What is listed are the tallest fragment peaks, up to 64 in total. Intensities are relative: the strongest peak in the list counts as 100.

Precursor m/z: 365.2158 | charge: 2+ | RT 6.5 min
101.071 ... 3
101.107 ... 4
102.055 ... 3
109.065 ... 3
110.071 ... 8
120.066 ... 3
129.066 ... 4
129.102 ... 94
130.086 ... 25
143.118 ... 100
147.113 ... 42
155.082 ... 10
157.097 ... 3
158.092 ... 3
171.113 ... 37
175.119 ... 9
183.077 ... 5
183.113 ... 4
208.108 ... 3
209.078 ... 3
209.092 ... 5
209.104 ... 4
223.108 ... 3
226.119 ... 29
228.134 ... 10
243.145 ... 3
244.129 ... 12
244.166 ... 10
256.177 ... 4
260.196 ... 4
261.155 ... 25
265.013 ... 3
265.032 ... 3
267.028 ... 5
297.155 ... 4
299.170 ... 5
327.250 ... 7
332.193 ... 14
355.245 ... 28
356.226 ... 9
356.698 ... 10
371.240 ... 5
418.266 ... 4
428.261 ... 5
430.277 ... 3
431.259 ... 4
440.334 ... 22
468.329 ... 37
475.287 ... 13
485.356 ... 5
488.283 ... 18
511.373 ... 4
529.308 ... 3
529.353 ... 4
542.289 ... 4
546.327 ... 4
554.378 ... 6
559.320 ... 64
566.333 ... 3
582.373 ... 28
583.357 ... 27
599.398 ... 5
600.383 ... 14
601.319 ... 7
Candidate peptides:
- AVAGVANK (99%)
Modifications: none; Chemical formula: C31H56N10O10; Calculated mass: 728.4181 Da; Error: -1.4 ppm; Explained intensity: 55%; Bonds covered: 6 of 7; Measured neutral mass: 728.417 Da; Stretches of unproven order: A1-V2
Explained peaks: 147.113 is y1 | 261.155 is y2 | 332.193 is y3 | 431.259 is y4 | 488.283 is y5 | 559.320 is y6 | 171.113 is b2 | 299.170 is b4 | 129.102 is y1-H2O | 130.086 is y1-NH3 | 243.145 is y2-H2O | 244.129 is y2-NH3 | 542.289 is y6-NH3 | 143.118 is a2 | 101.071 is int. AG-CO | 129.066 is int. AG | 157.097 is int. GV | 228.134 is int. VAG | 101.107 is K immonium

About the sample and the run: The sample was digested using trypsin. Instrument: Orbitrap Exploris 480; fragmentation: HCD.